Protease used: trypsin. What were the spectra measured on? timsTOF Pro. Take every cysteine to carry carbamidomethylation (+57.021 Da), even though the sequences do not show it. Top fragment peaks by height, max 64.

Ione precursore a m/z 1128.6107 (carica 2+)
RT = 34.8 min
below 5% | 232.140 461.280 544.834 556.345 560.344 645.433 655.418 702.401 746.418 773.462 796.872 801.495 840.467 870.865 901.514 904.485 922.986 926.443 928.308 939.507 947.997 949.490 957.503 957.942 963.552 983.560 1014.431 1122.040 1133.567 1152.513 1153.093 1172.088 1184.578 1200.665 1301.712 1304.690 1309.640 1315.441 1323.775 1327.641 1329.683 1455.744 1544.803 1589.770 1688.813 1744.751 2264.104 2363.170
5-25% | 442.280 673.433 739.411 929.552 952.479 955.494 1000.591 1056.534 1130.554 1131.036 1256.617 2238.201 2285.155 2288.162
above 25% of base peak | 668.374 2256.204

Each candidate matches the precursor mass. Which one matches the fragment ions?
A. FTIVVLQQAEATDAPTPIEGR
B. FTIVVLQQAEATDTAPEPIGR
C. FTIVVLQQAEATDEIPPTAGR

FTIVVLQQAEATDTAPEPIGR, choice B. Matched ions (b and y): 15 for A, 18 for B and 15 for C.

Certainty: 0.99
Fragment annotation: 232.14 (y2) | 442.28 (y4) | 668.37 (y6) | 739.41 (y7) | 840.47 (y8) | 955.49 (y9) | 1056.53 (y10) | 1256.62 (y12) | 1327.64 (y13) | 948.00 (y18²⁺) | 461.28 (b4) | 560.34 (b5) | 673.43 (b6) | 801.50 (b7) | 929.55 (b8) | 1000.59 (b9) | 1200.67 (b11) | 1301.71 (b12) | 1309.64 (y13-H2O) | 655.42 (b6-H2O) | 983.56 (b9-NH3) | 645.43 (a6) | 2256.20 (precursor)